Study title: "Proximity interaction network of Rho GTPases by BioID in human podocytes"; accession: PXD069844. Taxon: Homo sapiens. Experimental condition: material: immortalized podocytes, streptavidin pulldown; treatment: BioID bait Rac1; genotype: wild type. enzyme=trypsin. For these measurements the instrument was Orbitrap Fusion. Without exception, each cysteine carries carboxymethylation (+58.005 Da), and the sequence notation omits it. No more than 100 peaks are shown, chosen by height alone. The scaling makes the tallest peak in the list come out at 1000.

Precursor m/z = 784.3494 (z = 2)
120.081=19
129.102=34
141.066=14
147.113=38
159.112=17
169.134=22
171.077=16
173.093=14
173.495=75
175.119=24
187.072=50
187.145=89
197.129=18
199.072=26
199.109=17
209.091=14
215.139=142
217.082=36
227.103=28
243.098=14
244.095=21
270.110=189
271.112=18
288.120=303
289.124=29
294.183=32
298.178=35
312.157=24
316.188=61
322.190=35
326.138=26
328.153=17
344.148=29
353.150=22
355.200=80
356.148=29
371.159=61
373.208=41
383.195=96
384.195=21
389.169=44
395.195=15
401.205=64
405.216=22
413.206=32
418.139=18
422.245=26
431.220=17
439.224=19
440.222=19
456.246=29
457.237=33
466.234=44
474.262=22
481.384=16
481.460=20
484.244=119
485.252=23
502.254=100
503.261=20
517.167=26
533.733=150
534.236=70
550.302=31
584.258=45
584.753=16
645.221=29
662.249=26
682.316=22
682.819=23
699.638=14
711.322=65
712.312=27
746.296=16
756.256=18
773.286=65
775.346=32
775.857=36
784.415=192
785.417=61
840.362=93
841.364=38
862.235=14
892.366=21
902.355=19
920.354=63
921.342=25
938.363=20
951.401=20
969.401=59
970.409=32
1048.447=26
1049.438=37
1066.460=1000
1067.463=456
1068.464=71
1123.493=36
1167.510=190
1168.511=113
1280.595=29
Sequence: ADTLTPEECQQFK (confidence 0.99)
Molecular formula: C66H102N16O26S | Theoretical neutral mass: 1566.6872 Da | Error: -1.9 ppm | Share of listed intensity explained: 76% | Cleavages seen: 11 of 12 | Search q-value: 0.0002 | Source protein: Septin-7 (SEPTIN7, Q16181) | Location: 196-208 | Organism: Homo sapiens | Precursor neutral mass: 1566.684 Da
Fragment annotation: 147.113 y(1) | 294.183 y(2) | 422.245 y(3) | 550.302 y(4) | 711.322 y(5) | 840.362 y(6) | 969.401 y(7) | 1066.460 y(8) | 533.733 y(8)²⁺ | 1167.510 y(9) | 584.258 y(9)²⁺ | 1280.595 y(10) | 187.072 b(2) | 288.120 b(3) | 401.205 b(4) | 502.254 b(5) | 129.102 y(1)-H2O | 405.216 y(3)-NH3 | 951.401 y(7)-H2O | 1048.447 y(8)-H2O | 1049.438 y(8)-NH3 | 682.316 y(11)-H2O²⁺ | 682.819 y(11)-NH3²⁺ | 270.110 b(3)-H2O | 383.195 b(4)-H2O | 484.244 b(5)-H2O | 373.208 a(4) | 474.262 a(5) | 775.346 precursor-H2O²⁺ | 187.145 int TL-CO | 197.129 int TL-H2O | 199.072 int DT-H2O | 199.109 int TP | 215.139 int TL | 217.082 int DT | 227.103 int PE | 298.178 int TLT-H2O | 316.188 int TLT | 328.153 int TPE | 356.148 int PEE | 517.167 int PEEC | 645.221 int PEECQ | 773.286 int PEECQQ | 120.081 imm F | 271.112 b(3)-H2O M+1 | 289.124 b(3) M+1 | 384.195 b(4)-H2O M+1 | 503.261 b(5) M+1 | 534.236 y(8)²⁺ M+1 | 841.364 y(6) M+1 | 970.409 y(7) M+1 | 1067.463 y(8) M+1 | 1068.464 y(8) M+2 | 1168.511 y(9) M+1